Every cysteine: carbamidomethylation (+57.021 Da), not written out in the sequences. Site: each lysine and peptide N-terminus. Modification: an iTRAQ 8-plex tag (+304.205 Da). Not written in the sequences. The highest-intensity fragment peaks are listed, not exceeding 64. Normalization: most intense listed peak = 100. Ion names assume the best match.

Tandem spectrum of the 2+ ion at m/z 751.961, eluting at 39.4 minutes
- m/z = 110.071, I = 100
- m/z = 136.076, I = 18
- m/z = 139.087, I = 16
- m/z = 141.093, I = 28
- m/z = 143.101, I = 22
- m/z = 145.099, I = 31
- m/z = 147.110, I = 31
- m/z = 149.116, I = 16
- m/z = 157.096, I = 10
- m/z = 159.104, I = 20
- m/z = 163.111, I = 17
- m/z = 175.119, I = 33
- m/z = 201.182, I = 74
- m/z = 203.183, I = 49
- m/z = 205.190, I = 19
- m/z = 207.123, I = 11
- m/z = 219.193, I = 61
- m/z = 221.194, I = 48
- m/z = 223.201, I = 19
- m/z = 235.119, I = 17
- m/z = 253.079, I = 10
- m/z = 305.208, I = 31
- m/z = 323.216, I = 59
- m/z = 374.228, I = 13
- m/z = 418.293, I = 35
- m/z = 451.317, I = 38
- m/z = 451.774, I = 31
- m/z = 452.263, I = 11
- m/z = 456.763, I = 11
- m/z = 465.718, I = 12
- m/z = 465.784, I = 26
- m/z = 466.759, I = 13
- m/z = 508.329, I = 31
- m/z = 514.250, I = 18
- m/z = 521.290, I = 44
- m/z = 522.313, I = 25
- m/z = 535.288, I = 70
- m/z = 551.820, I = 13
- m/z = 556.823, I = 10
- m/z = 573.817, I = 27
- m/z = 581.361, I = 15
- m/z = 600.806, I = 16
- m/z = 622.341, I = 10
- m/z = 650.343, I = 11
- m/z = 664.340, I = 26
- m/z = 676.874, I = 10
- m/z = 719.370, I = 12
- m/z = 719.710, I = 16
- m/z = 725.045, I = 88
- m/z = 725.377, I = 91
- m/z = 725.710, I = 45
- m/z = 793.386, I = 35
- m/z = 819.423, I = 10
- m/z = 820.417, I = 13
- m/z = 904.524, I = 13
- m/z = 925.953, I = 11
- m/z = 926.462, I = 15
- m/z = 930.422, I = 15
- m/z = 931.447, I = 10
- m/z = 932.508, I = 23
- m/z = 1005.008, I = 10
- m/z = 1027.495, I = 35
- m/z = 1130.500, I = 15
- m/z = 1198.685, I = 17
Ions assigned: 451.317 (y1 +K); 418.293 (b1 +L); 581.361 (b2 +Y); 904.524 (y6-H2O); 136.076 (immonium Y)
Suggested sequence: LYVVEGSK (85%); else something unlisted (15%)
Monoisotopic mass: 1501.8966 Da

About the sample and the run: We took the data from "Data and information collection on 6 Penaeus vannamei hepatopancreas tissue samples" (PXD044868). Sample organism: Penaeus vannamei. Sample conditions: material: hepatopancreas; treatment: white spot syndrome virus infection; time: 12 h post infection. enzyme=trypsin. The instrument was Q Exactive HF.